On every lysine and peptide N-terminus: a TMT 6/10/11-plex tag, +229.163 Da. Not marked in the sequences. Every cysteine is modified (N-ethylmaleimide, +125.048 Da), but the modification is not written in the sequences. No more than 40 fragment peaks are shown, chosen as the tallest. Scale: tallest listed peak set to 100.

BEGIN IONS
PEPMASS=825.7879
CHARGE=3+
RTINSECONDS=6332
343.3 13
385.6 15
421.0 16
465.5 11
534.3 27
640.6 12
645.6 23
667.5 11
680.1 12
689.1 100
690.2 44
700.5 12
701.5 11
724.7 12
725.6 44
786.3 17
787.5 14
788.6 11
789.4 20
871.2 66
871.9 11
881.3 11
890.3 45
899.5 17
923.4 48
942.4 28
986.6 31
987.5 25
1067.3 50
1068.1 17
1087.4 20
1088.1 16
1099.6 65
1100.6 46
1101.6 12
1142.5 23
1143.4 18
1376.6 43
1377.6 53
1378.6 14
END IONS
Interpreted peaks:
786.3  y6
899.5  y7
1142.5  y9
640.6  y10^2
1376.6  y11
689.1  y11^2
1067.3  y19^2
343.3  b1
700.5  b4
986.6  b8
1099.6  b9
667.5  b11^2
724.7  b12^2
789.4  b13^2
871.9  b15-H2O^2
881.3  y7-H2O or b15^2
987.5  b8 isotope
1100.6  b9 isotope
1143.4  y9 isotope
Potential peptides: {"IPIFSAAGLPHNEIAAQICR": "99%"}
PTMs: only the fixed ones
Mass error: +4.5 ppm
Explained intensity: 49%
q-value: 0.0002
Measured neutral mass: 2474.342 Da
Order taken from the database: P2-F4, S5-G8, A15-R20

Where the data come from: Sampled organism(s): Mus musculus. Proteolysis: trypsin. Instrument: LTQ Orbitrap Velos; fragmentation: CID. The fragment scans are low resolution (about ±0.5 m/z).